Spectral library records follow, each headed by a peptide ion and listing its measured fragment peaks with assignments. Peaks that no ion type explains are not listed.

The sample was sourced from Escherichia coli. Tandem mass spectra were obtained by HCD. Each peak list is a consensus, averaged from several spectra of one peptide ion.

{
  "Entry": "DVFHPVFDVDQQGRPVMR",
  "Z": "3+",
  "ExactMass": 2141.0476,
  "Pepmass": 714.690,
  "msms": {"158.092": [3, "y1-NH3"],"169.134": [9, "internal PV-CO"],"175.119": [16, "y1"],"186.087": [15, "internal QG"],"187.108": [9, "a2"],"197.129": [7, "internal PV"],"215.103": [7, "b2"],"235.119": [4, "internal HP"],"257.141": [8, "internal FH-CO"],"285.134": [10, "internal FH"],"344.198": [3, "internal PVF"],"358.209": [14, "y6^2"],"459.225": [5, "internal PVFD"],"471.235": [11, "a4"],"477.755": [3, "y8-NH3^2"],"486.265": [22, "y8^2"],"499.228": [11, "b4"],"502.281": [8, "y4"],"593.312": [16, "y10^2"],"594.307": [8, "y15^3"],"650.826": [3, "y11^2"],"673.318": [4, "internal PVFDVD"],"698.378": [4, "y6-NH3"],"699.372": [2, "y6-NH3+i"],"724.360": [9, "y12^2"],"773.894": [7, "y13^2"],"813.911": [5, "y14-NH3^2"],"814.415": [5, "y14-NH3^2+i"],"822.420": [100, "y14^2"],"826.439": [2, "y7-NH3"],"890.949": [7, "y15^2"],"954.496": [3, "y8-NH3"],"957.445": [3, "b8"],"964.484": [3, "y16^2"],"971.523": [4, "y8"],"1430.688": [3, "y12-NH3"]}
}
Match probability: 99%

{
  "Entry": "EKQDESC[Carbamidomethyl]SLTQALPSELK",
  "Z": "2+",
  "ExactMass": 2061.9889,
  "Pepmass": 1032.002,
  "msms": {"129.102": [21, "y1-H2O"],"130.086": [3, "y1-NH3"],"147.113": [8, "y1"],"167.081": [2, "internal PS-H2O"],"185.092": [3, "internal PS"],"240.134": [16, "b2-H2O"],"258.144": [4, "b2"],"260.197": [12, "y2"],"296.124": [7, "internal PSE-H2O"],"314.134": [12, "internal PSE"],"371.228": [2, "y3-H2O"],"386.203": [10, "b3"],"389.239": [2, "y3"],"476.270": [8, "y4"],"483.217": [6, "b4-H2O"],"501.228": [3, "b4"],"555.311": [6, "y5-H2O"],"573.323": [100, "y5"],"686.411": [16, "y6"],"757.443": [13, "y7"],"986.551": [16, "y9"],"1022.997": [11, "parent-H2O^2"],"1099.638": [3, "y10"],"1186.673": [8, "y11"],"1346.685": [5, "y12"],"1377.585": [5, "b12"],"1433.723": [9, "y13"],"1472.674": [3, "b13-H2O"],"1490.669": [8, "b13"]}
}
Match probability: 99%

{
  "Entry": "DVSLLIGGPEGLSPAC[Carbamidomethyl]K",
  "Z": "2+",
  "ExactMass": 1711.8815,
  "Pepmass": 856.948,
  "msms": {"129.102": [19, "y1-H2O"],"130.086": [7, "y1-NH3"],"147.113": [14, "y1"],"169.097": [9, "internal PA"],"187.108": [32, "a2"],"215.103": [36, "b2"],"296.196": [8, "internal SLL-H2O"],"302.135": [39, "b3"],"307.143": [22, "y2"],"314.207": [18, "internal SLL"],"329.128": [8, "internal PAC[Carbamidomethyl]"],"369.213": [10, "internal LSPA"],"387.223": [6, "a4"],"397.208": [80, "b4-H2O"],"415.219": [46, "b4"],"475.234": [92, "y4"],"500.308": [11, "a5"],"510.293": [12, "b5-H2O"],"528.303": [38, "b5"],"562.265": [44, "y5"],"732.370": [20, "y7"],"958.466": [28, "y9"],"1015.487": [37, "y10"],"1072.510": [100, "y11"],"1185.594": [45, "y12"],"1298.676": [15, "y13"]}
}
Match probability: 99%